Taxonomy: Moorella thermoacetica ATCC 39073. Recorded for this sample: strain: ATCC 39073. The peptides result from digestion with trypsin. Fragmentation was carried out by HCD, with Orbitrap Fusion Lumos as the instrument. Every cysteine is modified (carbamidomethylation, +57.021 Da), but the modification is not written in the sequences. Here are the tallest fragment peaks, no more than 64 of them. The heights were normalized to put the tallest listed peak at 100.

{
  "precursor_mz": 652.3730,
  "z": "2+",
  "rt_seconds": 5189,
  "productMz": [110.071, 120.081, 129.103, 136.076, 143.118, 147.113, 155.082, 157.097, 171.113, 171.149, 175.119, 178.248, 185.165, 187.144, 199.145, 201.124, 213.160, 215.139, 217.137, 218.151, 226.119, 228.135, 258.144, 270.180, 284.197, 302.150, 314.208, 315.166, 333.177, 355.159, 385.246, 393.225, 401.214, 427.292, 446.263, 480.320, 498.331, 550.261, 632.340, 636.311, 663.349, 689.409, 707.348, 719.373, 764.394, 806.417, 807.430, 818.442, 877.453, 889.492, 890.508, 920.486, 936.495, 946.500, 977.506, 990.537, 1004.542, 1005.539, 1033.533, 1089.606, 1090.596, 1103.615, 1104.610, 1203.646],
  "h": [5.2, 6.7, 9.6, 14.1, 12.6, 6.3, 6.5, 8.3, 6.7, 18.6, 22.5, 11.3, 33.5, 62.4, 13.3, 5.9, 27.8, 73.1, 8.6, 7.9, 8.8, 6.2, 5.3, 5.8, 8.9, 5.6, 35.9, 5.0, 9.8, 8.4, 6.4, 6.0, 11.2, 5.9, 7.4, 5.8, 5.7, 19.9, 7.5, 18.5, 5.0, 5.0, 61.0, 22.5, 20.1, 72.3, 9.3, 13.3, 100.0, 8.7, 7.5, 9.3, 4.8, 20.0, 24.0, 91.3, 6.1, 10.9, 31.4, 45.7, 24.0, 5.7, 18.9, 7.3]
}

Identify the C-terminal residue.
Arginine (R)

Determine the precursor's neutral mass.
1302.731 Da [(m/z − 1.00728) × 2].

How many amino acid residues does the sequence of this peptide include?
The peptide is 12 residues long.

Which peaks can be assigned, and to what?
y1 175.119; y3 393.225; y5 636.311; y6 707.348; y7 806.417; y8 877.453; y9 990.537; y10 1089.606; b2 215.139; b3 314.208; b4 427.292; b5 498.331; b5-18 480.320; a2 187.144; int. AV-28 143.118; int. AV 171.113; int. LV-28 185.165; int. LV 213.160; int. VLA 284.197; imm(F) 120.081

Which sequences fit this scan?
TLVLAVANEFAR [firm]

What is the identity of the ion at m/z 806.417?
At m/z 806.417: y7, corresponding to the last 7 residues (VANEFAR), charge 1+.

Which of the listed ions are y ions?
y1, y3, y5, y6, y7, y8, y9 and y10.

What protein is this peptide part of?
Chromosomal replication initiator protein DnaA (dnaA, Q2RMJ7), residues 42 to 53 (shared; other genes: 1).

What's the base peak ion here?
At m/z 877.453 the ion is y8, which denotes the last 8 residues (AVANEFAR), charge 1+.